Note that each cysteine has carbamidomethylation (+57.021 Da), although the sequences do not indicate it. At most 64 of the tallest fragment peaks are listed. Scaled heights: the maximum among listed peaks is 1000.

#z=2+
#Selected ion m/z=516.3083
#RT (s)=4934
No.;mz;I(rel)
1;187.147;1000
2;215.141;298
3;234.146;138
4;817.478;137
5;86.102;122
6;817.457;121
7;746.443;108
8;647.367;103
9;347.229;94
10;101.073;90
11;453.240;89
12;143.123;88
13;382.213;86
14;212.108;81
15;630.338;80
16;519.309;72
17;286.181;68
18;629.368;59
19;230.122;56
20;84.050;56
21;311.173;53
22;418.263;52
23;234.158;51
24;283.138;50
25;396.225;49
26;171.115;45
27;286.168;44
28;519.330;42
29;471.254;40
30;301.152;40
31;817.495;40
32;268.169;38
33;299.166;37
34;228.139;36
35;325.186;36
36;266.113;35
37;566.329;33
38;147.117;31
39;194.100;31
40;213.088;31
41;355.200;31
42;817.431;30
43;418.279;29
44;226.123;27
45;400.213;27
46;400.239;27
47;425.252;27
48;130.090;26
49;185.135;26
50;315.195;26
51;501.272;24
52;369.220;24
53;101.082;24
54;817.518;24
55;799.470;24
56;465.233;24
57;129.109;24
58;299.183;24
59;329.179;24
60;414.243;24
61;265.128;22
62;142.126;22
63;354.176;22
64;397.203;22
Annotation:
187.147	a_2
215.141	b_2
234.146	y_2
268.169	b_3-H2O
283.138	int QTA-H2O
286.181	b_3
301.152	int QTA
347.229	y_3
400.239	y_8-H2O++
418.263	y_4
519.309	y_5
629.368	y_6-H2O
630.338	y_6-NH3
647.367	y_6
746.443	y_7
799.470	y_8-H2O
817.478	y_8
Best match: TLAVQTALSK (prob. 0.99)
Chemical formula: C45H82N12O15 | Calculated mass: 1030.6023 Da | Matched intensity: 55% | Backbone bonds with an ion: 7 of 9 | Protein: DNA-binding protein HU (EGW01_05650, A0A2T6W2C3) | Residues: 30-39 | Species: Helicobacter pylori | Measured neutral mass: 1030.602 Da | Residues whose order the peaks leave open: T1-L2, S9-K10

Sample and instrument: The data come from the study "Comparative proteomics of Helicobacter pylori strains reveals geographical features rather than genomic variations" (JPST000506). Sample details: organism: Helicobacter pylori. Digest: trypsin.